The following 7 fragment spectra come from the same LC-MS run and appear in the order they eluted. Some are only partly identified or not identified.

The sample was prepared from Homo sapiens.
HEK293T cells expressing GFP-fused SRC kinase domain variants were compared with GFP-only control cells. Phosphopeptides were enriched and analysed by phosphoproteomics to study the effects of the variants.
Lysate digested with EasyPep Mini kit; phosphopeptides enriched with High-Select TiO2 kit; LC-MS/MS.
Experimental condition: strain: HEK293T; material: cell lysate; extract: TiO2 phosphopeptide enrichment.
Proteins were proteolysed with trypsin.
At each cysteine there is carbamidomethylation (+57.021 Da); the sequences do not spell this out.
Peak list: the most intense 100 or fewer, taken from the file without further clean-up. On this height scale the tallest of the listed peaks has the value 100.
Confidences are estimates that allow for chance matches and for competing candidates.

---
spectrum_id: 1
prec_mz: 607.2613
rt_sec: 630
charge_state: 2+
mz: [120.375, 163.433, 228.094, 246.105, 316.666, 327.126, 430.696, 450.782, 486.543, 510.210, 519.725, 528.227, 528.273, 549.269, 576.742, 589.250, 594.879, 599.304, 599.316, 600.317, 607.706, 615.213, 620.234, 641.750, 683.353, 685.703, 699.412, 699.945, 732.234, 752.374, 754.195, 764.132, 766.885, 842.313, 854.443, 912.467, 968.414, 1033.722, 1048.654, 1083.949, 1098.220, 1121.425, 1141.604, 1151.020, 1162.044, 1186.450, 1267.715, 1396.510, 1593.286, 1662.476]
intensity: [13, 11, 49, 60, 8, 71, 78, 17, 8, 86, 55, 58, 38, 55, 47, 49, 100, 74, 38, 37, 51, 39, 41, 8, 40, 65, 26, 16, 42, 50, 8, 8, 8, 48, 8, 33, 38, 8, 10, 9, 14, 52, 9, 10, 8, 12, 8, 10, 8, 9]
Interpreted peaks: b3-H2O (228.094); b3 (246.105); y9 2+ (528.227); y5 (599.316); b6 (615.213); y8 (968.414)
Match: ASSTST(+79.97)PEPTR, 35%; or ASST(+79.97)STPEPTR, 30%; or ASSTS(+79.97)TPEPTR, 20%; or other, 15%

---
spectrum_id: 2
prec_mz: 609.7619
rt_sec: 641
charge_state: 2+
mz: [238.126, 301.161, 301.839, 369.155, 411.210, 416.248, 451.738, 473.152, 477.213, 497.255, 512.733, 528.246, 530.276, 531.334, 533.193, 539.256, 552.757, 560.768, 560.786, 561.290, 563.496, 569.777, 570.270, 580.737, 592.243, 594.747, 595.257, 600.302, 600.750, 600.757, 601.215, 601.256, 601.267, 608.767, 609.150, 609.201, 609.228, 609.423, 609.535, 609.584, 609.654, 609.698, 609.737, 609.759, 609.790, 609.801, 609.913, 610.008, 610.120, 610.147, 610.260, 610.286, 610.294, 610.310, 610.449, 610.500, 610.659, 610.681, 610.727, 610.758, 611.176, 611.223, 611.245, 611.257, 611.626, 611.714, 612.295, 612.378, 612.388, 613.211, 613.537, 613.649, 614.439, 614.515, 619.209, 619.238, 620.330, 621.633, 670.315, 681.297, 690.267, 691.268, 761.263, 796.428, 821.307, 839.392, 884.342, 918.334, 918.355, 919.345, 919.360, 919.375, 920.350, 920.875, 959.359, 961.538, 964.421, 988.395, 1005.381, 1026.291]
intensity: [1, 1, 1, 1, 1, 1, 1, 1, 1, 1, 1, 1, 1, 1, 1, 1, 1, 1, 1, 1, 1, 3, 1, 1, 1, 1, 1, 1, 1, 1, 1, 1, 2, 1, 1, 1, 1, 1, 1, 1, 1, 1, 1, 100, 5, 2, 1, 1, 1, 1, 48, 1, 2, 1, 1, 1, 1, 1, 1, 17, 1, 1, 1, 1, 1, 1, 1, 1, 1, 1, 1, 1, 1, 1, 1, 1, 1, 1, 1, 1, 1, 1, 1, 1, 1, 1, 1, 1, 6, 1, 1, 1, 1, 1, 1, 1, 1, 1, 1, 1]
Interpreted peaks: b3 (301.161); precursor-H3PO4 2+ (560.768); b6 (600.302); precursor-H2O 2+ (600.750); y5-H2O (601.215); precursor-H2O 2+ iso1 (601.256); precursor 2+ (609.759); y5 (619.238); b7-NH3 (670.315); y6 (690.267); y7 (821.307); y8 (918.355); y8 iso1 (919.360)
Match: SGRPMASGY(+79.97)GR, 90%
Mods: phosphorylation on Y9
Formula: C46H76N17O18PS
Precursor error: +6.6 ppm

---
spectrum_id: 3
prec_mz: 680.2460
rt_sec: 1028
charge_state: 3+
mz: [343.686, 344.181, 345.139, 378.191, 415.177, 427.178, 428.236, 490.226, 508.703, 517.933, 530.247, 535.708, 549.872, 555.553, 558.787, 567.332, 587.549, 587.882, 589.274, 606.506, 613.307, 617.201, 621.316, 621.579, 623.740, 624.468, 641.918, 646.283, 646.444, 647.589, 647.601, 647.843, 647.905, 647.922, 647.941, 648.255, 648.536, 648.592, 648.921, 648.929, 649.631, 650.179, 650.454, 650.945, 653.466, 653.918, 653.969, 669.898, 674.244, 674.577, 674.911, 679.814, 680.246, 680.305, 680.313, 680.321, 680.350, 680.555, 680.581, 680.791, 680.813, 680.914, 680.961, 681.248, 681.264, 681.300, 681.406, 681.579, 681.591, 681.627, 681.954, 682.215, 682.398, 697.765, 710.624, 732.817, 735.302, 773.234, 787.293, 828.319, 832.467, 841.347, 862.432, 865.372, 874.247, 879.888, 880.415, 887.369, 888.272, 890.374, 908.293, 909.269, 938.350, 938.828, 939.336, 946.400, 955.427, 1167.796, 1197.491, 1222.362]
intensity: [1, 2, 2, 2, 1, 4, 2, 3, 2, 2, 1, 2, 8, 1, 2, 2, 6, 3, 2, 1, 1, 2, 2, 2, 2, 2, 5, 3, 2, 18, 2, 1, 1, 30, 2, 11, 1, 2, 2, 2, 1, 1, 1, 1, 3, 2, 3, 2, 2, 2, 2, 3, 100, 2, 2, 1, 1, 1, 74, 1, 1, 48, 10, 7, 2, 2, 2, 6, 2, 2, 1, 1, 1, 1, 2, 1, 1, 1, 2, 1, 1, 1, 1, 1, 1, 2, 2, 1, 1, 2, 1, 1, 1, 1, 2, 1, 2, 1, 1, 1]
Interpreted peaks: y5 2+ (343.686); y6-H3PO4 2+ (378.191); y6 2+ (427.178); y12 3+ (587.549); y12 3+ iso1 (587.882); y9 2+ (623.740); precursor-H3PO4 3+ (647.589); precursor-H2O 3+ (674.244); precursor-H2O 3+ iso1 (674.577); precursor-H2O 3+ iso2 (674.911); precursor 3+ (680.246); b6 (908.293); y13 2+ (938.350)
Match: YDDY(+79.97)RDYDS(+79.97)PERER, 50%; or YDDYRDY(+79.97)DS(+79.97)PERER, 20%; or Y(+79.97)DDYRDYDS(+79.97)PERER, 15%; or other, 15%

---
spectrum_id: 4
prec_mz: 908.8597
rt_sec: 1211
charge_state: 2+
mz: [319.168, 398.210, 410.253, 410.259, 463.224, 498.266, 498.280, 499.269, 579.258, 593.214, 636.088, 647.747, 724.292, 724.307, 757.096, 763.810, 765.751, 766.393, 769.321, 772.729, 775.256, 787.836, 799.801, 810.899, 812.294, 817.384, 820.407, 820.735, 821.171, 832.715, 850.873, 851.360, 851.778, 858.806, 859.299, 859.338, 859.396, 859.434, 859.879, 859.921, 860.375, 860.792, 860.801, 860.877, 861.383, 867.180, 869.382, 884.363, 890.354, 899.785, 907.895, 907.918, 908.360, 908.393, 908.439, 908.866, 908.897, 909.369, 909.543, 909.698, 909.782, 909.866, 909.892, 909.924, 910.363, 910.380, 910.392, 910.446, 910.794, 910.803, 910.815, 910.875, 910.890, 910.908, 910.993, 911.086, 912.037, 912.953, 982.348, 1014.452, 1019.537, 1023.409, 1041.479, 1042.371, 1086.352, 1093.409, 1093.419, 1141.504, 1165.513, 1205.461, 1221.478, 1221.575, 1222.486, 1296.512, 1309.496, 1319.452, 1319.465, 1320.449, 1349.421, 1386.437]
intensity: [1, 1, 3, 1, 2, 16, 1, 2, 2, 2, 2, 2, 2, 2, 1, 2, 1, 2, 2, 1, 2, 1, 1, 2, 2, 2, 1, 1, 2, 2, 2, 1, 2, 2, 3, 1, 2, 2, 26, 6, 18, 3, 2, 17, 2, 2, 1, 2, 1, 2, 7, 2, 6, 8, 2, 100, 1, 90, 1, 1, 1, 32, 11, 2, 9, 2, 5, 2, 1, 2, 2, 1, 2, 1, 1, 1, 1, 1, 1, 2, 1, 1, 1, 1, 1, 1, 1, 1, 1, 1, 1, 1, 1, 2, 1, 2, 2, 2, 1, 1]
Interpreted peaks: b4-H3PO4 (410.253); b9-H3PO4 2+ (463.224); y4 (498.266); y4 iso1 (499.269); b13-H3PO4 2+ (724.292); b6 (724.307); precursor-H3PO4 2+ (859.879); precursor-H3PO4 2+ iso1 (860.375); precursor-H3PO4 2+ iso2 (860.877); precursor-H3PO4 2+ iso3 (861.383); precursor 2+ (908.866); precursor 2+ iso1 (909.369); b9 (1023.409); y9 (1093.419); b11-H3PO4 (1221.478); b11-H3PO4 iso1 (1222.486); y11 (1309.496); b11 (1319.452); b11 iso1 (1320.449)
Match: RAS(+79.97)ISEPSDT(+79.97)DPEPR, 60%; or RAS(+79.97)ISEPS(+79.97)DTDPEPR, 20%; or RASIS(+79.97)EPSDT(+79.97)DPEPR, 5%; or other, 15%

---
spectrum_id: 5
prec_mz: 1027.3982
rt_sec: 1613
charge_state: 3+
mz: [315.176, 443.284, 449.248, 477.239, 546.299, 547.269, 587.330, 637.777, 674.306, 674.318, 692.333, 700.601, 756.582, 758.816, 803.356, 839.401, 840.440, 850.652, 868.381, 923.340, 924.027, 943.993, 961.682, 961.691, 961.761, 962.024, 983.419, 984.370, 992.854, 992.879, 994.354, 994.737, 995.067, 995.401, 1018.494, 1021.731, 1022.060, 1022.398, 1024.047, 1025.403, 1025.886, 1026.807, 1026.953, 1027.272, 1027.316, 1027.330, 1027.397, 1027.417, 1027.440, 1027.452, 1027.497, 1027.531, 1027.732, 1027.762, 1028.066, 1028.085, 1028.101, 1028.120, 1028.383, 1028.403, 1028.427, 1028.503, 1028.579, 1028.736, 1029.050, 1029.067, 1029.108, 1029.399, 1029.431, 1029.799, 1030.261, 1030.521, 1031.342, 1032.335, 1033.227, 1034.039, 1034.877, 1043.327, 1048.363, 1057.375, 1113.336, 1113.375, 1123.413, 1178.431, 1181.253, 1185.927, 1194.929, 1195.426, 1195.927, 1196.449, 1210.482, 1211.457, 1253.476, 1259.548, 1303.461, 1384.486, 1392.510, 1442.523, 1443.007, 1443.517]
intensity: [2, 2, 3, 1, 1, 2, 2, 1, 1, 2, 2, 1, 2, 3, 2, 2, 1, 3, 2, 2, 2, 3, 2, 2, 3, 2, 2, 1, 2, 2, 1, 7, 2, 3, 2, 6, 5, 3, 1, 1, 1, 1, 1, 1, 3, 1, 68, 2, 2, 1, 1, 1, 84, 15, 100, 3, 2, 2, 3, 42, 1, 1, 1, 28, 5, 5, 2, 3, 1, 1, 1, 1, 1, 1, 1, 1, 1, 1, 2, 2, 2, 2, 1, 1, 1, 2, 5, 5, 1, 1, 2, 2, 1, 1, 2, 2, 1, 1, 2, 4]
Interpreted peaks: b4 (477.239); b6-H2O (674.318); b6 (692.333); b7 (839.401); y17 2+ (992.854); precursor-H3PO4 3+ (994.737); precursor-H3PO4 3+ iso1 (995.067); precursor-H3PO4 3+ iso2 (995.401); precursor-NH3 3+ (1021.731); precursor-NH3 3+ iso1 (1022.060); precursor-NH3 3+ iso2 (1022.398); precursor 3+ (1027.397); y18-H2O 2+ (1048.363); y18 2+ (1057.375); y20-H2O 2+ (1185.927); y20 2+ (1194.929); y20 2+ iso1 (1195.426); y20 2+ iso2 (1195.927)
Match: VVDYSQFQESDDADEDY(+79.97)GRDSGPPT(+79.97)K, 20%; or VVDYSQFQESDDADEDY(+79.97)GRDS(+79.97)GPPTK, 20%; or VVDYSQFQES(+79.97)DDADEDY(+79.97)GRDSGPPTK, 10%; or VVDYSQFQESDDADEDYGRDS(+79.97)GPPT(+79.97)K, 5%; or other, 45%

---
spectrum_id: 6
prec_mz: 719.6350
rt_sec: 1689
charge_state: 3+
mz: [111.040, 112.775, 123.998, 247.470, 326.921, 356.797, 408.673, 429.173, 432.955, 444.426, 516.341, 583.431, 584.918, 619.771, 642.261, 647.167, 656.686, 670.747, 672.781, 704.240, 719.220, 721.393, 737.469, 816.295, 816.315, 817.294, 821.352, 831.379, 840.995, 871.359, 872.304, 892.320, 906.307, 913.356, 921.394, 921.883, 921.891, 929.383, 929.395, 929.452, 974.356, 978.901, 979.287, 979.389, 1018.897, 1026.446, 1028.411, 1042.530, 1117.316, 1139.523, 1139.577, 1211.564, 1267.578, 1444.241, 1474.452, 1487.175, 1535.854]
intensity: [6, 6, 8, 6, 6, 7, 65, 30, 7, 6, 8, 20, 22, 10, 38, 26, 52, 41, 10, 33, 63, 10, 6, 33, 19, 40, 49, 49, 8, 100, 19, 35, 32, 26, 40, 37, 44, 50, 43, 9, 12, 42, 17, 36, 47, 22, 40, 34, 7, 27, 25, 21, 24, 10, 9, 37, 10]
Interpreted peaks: y6 (816.295); b7-H2O (872.304); y14 2+ (921.394); y14 2+ iso1 (921.891); y7 (929.383); y15 2+ (978.901); y9 (1139.523); y10 (1267.578)
Match: LSDTTEY(+79.97)QPILSSY(+79.97)SHR, 70%; or LSDTT(+79.97)EYQPILSSY(+79.97)SHR, 5%; or LSDT(+79.97)TEYQPILSSY(+79.97)SHR, 5%; or LS(+79.97)DTTEYQPILSSY(+79.97)SHR, 5%

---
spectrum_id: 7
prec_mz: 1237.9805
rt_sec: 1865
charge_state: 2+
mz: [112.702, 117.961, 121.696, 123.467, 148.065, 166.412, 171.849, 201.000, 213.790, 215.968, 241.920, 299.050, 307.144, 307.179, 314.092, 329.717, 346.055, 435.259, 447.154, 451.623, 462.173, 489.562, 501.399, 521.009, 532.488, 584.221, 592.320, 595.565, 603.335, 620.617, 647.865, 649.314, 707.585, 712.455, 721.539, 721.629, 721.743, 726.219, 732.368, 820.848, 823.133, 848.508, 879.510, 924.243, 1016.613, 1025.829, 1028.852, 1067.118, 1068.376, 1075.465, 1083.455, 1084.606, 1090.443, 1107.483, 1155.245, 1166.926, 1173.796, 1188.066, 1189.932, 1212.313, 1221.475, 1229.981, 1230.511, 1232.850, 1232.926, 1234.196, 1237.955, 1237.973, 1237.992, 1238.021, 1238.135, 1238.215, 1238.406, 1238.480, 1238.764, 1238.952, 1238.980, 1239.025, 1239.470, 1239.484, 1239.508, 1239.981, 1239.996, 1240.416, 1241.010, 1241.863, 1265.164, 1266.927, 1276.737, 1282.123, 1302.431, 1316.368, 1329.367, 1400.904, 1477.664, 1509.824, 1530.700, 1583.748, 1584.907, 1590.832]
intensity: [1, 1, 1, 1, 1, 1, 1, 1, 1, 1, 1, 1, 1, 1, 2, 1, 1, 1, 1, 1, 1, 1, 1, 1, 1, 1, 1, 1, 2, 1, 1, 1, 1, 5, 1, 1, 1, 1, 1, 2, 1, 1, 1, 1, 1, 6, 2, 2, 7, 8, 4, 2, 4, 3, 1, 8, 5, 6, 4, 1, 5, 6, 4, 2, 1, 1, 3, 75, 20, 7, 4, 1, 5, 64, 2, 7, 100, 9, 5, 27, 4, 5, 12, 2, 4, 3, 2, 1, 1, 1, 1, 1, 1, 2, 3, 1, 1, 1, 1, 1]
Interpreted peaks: y5 (603.335); y6 (732.368); b19 2+ (1028.852); b20-H2O 2+ (1068.376); precursor 2+ (1237.973); b11 (1240.416)
Match: HSSY(+79.97)PAGTEDDEGMGEEPSPFR, 40%; or HSS(+79.97)YPAGTEDDEGMGEEPSPFR, 10%; or HS(+79.97)SYPAGTEDDEGMGEEPSPFR, 5%; or other, 45%